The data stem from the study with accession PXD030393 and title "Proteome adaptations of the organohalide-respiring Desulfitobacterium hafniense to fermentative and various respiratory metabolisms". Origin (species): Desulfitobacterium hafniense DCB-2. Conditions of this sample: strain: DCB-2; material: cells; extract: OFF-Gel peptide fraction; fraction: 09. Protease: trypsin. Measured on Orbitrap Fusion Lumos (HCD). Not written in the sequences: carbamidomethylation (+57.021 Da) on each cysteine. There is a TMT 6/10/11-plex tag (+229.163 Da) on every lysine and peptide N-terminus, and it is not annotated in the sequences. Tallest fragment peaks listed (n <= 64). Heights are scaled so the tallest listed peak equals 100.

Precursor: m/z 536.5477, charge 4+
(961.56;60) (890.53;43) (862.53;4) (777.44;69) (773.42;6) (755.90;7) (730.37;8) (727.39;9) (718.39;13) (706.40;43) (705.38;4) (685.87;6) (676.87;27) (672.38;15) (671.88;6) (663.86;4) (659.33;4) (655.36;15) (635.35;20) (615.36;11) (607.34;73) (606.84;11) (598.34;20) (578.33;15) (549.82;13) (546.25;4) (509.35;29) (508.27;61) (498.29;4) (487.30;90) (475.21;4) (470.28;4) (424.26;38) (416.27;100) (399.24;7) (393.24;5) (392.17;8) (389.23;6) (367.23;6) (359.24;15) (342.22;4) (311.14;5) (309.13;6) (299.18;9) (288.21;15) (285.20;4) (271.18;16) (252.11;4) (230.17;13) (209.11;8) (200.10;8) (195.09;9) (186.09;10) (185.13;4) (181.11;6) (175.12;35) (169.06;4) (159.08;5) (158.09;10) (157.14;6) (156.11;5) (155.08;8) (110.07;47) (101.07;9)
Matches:
- YDVVALAHGGGTTGQAGALR [very high]
Modified residues: only the fixed ones
Calculated monoisotopic mass: 2142.1385 Da
Explained intensity: 84%
Cleavages seen: 19 of 19
Protein match: Small ribosomal subunit protein uS9 (rpsI, B8FW05)
Residues the ladder does not order: none
Labelled peaks:
175.12: y1
288.21: y2
359.24: y3
416.27: y4
487.30: y5
615.36: y6
672.38: y7
393.24: b1
508.27: b2
607.34: b3
706.40: b4
777.44: b5
890.53: b6
961.56: b7
549.82: b8 2+
578.33: b9 2+
606.84: b10 2+
635.35: b11 2+
685.87: b12 2+
158.09: y1-NH3
271.18: y2-NH3
342.22: y3-NH3
399.24: y4-NH3
470.28: y5-NH3
598.34: y6-NH3
655.36: y7-NH3
676.87: b12-H2O 2+
727.39: b13-H2O 2+
755.90: b14-H2O 2+
862.53: a6
157.14: int(AL-CO)
159.08: int(GT)
181.11: int(AH-CO)
185.13: int(AL)
186.09: int(GQ)
195.09: int(HG)
200.10: int(QA)
209.11: int(AH)
252.11: int(HGG)
309.13: int(HGGG)
101.07: immonium Q
110.07: immonium H
230.17: intact tag